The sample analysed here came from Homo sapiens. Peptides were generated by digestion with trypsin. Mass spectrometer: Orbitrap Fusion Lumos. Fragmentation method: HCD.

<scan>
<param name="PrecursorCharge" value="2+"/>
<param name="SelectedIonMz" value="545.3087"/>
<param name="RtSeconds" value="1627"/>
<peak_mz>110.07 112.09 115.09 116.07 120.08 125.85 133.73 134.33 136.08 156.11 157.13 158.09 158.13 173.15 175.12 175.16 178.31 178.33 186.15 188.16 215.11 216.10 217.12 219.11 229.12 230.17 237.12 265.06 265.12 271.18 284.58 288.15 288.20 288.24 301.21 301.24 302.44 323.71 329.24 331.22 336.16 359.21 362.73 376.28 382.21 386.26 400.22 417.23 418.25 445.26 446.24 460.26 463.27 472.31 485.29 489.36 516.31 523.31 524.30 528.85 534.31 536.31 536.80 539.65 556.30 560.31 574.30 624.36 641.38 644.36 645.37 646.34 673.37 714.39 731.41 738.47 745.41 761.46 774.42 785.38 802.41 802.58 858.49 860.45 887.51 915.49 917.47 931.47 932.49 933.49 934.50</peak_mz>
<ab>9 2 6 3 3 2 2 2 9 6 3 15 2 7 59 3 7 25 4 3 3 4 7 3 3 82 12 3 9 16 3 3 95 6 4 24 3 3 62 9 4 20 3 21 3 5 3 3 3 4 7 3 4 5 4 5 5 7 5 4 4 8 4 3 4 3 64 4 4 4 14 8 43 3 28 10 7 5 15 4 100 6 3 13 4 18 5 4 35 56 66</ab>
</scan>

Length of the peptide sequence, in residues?
7 residues.

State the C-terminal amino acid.
R (arginine).

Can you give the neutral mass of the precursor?
1088.603 Da, obtained as 2 × (m/z − 1.00728).

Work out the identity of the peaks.
175.12: y1+ +R, 288.20: y2+ +L, 516.31: y4+ +VE, 644.36: y5+ +Q, 731.41: y6+ +S, 359.21: b1+ +[TMT6plex]-E, 446.24: b2+ +S, 574.30: b3+ +Q, 673.37: b4+ +V, 802.41: b5+ +E, 915.49: b6+ +L, 158.09: y1-NH3+, 271.18: y2-NH3+, 400.22: y3-NH3+, 556.30: b3-H2O+, 785.38: b5-NH3+, 331.22: a1+, 418.25: a2+, 774.42: a5+, 536.31: precursor-H2O++, 536.80: precursor-NH3++, 216.10: int(SQ), 229.12: int(VE), 112.09: imm R-NH3, 230.17: intact tag

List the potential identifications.
[TMT6plex]-ESQVELR
Reliability: fairly confident, 95%